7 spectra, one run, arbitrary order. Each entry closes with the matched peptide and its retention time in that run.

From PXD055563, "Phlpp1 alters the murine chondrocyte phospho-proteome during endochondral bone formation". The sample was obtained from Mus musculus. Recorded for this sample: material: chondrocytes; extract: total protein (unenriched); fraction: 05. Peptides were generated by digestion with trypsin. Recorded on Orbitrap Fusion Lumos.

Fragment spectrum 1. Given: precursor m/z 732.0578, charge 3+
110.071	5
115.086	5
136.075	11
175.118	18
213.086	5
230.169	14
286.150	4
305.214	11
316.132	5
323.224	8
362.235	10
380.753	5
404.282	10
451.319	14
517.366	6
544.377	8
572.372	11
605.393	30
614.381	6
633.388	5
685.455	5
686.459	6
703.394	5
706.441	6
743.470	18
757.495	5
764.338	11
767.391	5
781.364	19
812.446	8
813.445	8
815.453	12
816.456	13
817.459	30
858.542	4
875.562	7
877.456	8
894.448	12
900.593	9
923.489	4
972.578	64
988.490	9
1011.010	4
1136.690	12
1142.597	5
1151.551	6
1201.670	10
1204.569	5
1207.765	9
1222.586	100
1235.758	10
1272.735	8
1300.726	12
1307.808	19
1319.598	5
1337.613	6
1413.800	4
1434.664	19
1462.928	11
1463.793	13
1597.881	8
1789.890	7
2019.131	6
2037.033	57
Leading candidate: (tmtpro)-VLSRPN(deam)AQELPSMYQR - confident, 99%
What each peak is:
| m/z | ion |
|---|---|
| 175.118 | y1 |
| 781.364 | y6 |
| 894.448 | y7 |
| 1151.551 | y9 |
| 1222.586 | y10 |
| 1337.613 | y11 |
| 1434.664 | y12 |
| 404.282 | b1 |
| 517.366 | b2 |
| 380.753 | b4²⁺ |
| 972.578 | b6 |
| 1300.726 | b9 |
| 1413.800 | b10 |
| 1597.881 | b12 |
| 286.150 | y2-NH3 |
| 764.338 | y6-NH3 |
| 1204.569 | y10-H2O |
| 1319.598 | y11-H2O |
| 743.470 | b4-NH3 |
| 213.086 | internal PN(deam) |
| 316.132 | internal PSM |
| 136.075 | imm. Y |
| 305.214 | cleaved tag |
RT (min): 74.3

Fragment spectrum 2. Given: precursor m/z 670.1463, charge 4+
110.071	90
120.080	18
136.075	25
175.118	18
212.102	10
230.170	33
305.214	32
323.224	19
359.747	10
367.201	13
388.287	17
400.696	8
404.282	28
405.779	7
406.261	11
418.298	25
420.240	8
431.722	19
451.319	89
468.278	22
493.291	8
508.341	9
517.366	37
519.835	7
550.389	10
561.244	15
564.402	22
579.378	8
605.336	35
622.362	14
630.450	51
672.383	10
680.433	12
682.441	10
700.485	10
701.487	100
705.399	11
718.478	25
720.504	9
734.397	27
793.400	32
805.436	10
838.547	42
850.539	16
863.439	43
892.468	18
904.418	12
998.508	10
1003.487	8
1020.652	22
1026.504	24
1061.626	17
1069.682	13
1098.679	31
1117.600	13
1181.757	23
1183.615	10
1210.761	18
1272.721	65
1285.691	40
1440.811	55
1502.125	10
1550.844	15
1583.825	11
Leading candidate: (tmtpro)-VILAHVTAQPAPNPEDLK(tmtpro)R - confident, 99%
What each peak is:
| m/z | ion |
|---|---|
| 175.118 | y1 |
| 720.504 | y3 |
| 1061.626 | y6 |
| 1272.721 | y8 |
| 672.383 | y9²⁺ |
| 1440.811 | y10 |
| 404.282 | b1 |
| 517.366 | b2 |
| 630.450 | b3 |
| 701.487 | b4 |
| 838.547 | b5 |
| 519.835 | b7²⁺ |
| 1020.652 | b7-H2O |
| 110.071 | imm. H |
| 305.214 | cleaved tag |
RT (min): 80.3

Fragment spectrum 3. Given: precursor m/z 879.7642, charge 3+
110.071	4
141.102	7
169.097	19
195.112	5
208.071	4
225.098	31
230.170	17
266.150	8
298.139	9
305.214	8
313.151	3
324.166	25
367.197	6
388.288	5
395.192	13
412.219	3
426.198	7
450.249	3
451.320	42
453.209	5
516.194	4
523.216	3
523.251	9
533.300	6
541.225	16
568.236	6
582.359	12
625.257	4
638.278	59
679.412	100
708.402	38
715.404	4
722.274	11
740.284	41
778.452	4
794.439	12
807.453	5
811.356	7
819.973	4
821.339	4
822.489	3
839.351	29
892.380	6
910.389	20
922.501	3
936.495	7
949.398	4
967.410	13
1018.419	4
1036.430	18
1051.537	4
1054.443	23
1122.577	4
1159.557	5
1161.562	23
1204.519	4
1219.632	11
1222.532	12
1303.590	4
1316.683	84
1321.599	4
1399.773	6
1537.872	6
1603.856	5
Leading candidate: SHVEDGDVAGSPAVPPAEQDPMK(tmtpro) - confident, 99%
What each peak is:
| m/z | ion |
|---|---|
| 451.320 | y1 |
| 582.359 | y2 |
| 679.412 | y3 |
| 794.439 | y4 |
| 922.501 | y5 |
| 1051.537 | y6 |
| 1122.577 | y7 |
| 1219.632 | y8 |
| 1316.683 | y9 |
| 225.098 | b2 |
| 324.166 | b3 |
| 453.209 | b4 |
| 568.236 | b5 |
| 625.257 | b6 |
| 740.284 | b7 |
| 839.351 | b8 |
| 910.389 | b9 |
| 967.410 | b10 |
| 1054.443 | b11 |
| 1222.532 | b13 |
| 1321.599 | b14 |
| 722.274 | b7-H2O |
| 821.339 | b8-H2O |
| 892.380 | b9-H2O |
| 949.398 | b10-H2O |
| 1036.430 | b11-H2O |
| 1204.519 | b13-H2O |
| 1303.590 | b14-H2O |
| 811.356 | a8 |
| 141.102 | internal PA-CO |
| 169.097 | internal PA |
| 195.112 | internal PP |
| 266.150 | internal PPA |
| 298.139 | internal PAE |
| 313.151 | internal AGSP |
| 395.192 | internal PPAE |
| 426.198 | internal PAEQ |
| 523.251 | internal PPAEQ |
| 541.225 | internal PAEQD |
| 638.278 | internal PPAEQD |
| 110.071 | imm. H |
| 305.214 | cleaved tag |
RT (min): 59.6

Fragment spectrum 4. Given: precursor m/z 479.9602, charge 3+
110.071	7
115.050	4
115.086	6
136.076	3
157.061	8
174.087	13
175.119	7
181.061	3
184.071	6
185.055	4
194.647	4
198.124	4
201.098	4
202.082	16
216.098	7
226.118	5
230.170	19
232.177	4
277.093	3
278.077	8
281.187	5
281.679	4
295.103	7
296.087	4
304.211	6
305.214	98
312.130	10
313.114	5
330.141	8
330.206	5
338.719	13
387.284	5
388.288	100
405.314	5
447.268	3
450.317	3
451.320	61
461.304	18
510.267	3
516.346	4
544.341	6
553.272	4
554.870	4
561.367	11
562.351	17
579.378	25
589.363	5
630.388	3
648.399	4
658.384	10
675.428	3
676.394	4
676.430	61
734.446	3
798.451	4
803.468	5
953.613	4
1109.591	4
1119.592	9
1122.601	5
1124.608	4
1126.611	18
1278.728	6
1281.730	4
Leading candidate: NSQK(tmtpro)PQK(tmtpro) - confident, 99%
What each peak is:
| m/z | ion |
|---|---|
| 451.320 | y1 |
| 579.378 | y2 |
| 676.430 | y3 |
| 338.719 | y3²⁺ |
| 554.870 | y4²⁺ |
| 202.082 | b2 |
| 330.141 | b3 |
| 561.367 | y2-H2O |
| 562.351 | y2-NH3 |
| 281.679 | y2-NH3²⁺ |
| 330.206 | y3-NH3²⁺ |
| 184.071 | b2-H2O |
| 185.055 | b2-NH3 |
| 312.130 | b3-H2O |
| 313.114 | b3-NH3 |
| 174.087 | a2 |
| 630.388 | internal SQK(tmtpro)-H2O |
| 648.399 | internal SQK(tmtpro) |
| 305.214 | cleaved tag |
RT (min): 28.4

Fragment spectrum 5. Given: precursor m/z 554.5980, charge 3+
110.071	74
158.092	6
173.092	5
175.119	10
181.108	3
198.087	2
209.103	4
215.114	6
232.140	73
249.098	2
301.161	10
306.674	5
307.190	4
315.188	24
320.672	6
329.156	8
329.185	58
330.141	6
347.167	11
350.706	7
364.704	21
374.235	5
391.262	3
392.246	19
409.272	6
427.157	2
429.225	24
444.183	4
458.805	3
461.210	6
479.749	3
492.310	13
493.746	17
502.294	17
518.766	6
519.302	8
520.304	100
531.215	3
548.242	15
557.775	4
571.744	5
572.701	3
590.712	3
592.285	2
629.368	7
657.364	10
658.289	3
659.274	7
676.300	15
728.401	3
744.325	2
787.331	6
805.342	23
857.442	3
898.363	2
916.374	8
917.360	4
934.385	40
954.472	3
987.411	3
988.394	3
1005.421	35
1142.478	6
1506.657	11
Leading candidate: (tmtpro)-SQHAEEQSNN(deam)GR - confident, 99%
What each peak is:
| m/z | ion |
|---|---|
| 175.119 | y1 |
| 232.140 | y2 |
| 347.167 | y3 |
| 461.210 | y4 |
| 548.242 | y5 |
| 676.300 | y6 |
| 805.342 | y7 |
| 934.385 | y8 |
| 1005.421 | y9 |
| 1142.478 | y10 |
| 571.744 | y10²⁺ |
| 392.246 | b1 |
| 520.304 | b2 |
| 657.364 | b3 |
| 329.185 | b3²⁺ |
| 728.401 | b4 |
| 364.704 | b4²⁺ |
| 857.442 | b5 |
| 429.225 | b5²⁺ |
| 493.746 | b6²⁺ |
| 557.775 | b7²⁺ |
| 158.092 | y1-NH3 |
| 215.114 | y2-NH3 |
| 329.156 | y3-H2O |
| 330.141 | y3-NH3 |
| 444.183 | y4-NH3 |
| 531.215 | y5-NH3 |
| 658.289 | y6-H2O |
| 659.274 | y6-NH3 |
| 787.331 | y7-H2O |
| 916.374 | y8-H2O |
| 917.360 | y8-NH3 |
| 987.411 | y9-H2O |
| 988.394 | y9-NH3 |
| 502.294 | b2-H2O |
| 320.672 | b3-NH3²⁺ |
| 592.285 | b8-H2O²⁺ |
| 492.310 | a2 |
| 629.368 | a3 |
| 181.108 | internal HA-CO |
| 209.103 | internal HA |
| 110.071 | imm. H |
RT (min): 11.3

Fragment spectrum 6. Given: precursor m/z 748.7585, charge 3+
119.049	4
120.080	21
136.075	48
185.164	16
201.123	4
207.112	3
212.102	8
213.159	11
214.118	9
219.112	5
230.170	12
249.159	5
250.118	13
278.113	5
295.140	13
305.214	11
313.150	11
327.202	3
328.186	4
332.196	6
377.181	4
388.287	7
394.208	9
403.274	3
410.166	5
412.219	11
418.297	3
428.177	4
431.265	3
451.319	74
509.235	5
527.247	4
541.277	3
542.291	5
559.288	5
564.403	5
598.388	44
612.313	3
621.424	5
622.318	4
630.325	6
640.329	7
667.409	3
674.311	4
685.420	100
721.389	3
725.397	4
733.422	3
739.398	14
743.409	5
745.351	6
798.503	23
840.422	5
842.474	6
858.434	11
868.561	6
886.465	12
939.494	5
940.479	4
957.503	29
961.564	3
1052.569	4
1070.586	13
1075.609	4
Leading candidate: VLDPNTVFALVNYISFK(tmtpro) - confident, 99%
What each peak is:
| m/z | ion |
|---|---|
| 451.319 | y1 |
| 598.388 | y2 |
| 685.420 | y3 |
| 798.503 | y4 |
| 961.564 | y5 |
| 1075.609 | y6 |
| 213.159 | b2 |
| 328.186 | b3 |
| 640.329 | b6 |
| 739.398 | b7 |
| 886.465 | b8 |
| 957.503 | b9 |
| 1070.586 | b10 |
| 667.409 | y3-H2O |
| 622.318 | b6-H2O |
| 721.389 | b7-H2O |
| 939.494 | b9-H2O |
| 940.479 | b9-NH3 |
| 1052.569 | b10-H2O |
| 185.164 | a2 |
| 201.123 | internal TV |
| 212.102 | internal PN |
| 214.118 | internal VN |
| 219.112 | internal FA |
| 250.118 | internal NY-CO |
| 278.113 | internal NY |
| 295.140 | internal PNT-H2O |
| 313.150 | internal PNT |
| 327.202 | internal LVN |
| 332.196 | internal FAL |
| 377.181 | internal VNY |
| 412.219 | internal PNTV |
| 428.177 | internal DPNT |
| 431.265 | internal VFAL |
| 559.288 | internal PNTVF |
| 630.325 | internal PNTVFA |
| 120.080 | imm. F |
| 136.075 | imm. Y |
| 305.214 | cleaved tag |
RT (min): 132.8

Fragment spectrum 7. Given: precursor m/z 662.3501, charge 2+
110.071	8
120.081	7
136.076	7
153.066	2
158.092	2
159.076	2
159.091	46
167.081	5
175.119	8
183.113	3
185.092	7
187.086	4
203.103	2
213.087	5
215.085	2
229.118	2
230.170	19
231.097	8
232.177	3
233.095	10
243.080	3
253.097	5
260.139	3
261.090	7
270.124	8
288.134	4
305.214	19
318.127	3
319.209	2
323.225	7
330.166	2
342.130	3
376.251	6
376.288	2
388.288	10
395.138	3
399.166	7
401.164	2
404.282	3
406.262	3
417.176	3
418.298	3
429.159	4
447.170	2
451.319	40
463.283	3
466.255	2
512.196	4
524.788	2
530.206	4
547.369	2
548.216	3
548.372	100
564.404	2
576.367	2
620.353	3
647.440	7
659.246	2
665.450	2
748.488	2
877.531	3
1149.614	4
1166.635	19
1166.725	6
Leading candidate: EMWTEVPK(tmtpro) - confident, 99%
What each peak is:
| m/z | ion |
|---|---|
| 451.319 | y1 |
| 548.372 | y2 |
| 647.440 | y3 |
| 877.531 | y5 |
| 261.090 | b2 |
| 447.170 | b3 |
| 548.216 | b4 |
| 243.080 | b2-H2O |
| 429.159 | b3-H2O |
| 530.206 | b4-H2O |
| 659.246 | b5-H2O |
| 233.095 | a2 |
| 203.103 | internal TE-CO |
| 213.087 | internal TE-H2O |
| 229.118 | internal EV |
| 231.097 | internal TE |
| 260.139 | internal WT-CO |
| 270.124 | internal WT-H2O |
| 288.134 | internal WT |
| 318.127 | internal MW |
| 330.166 | internal TEV |
| 399.166 | internal WTE-H2O |
| 417.176 | internal WTE |
| 159.091 | imm. W |
| 305.214 | cleaved tag |
RT (min): 72.4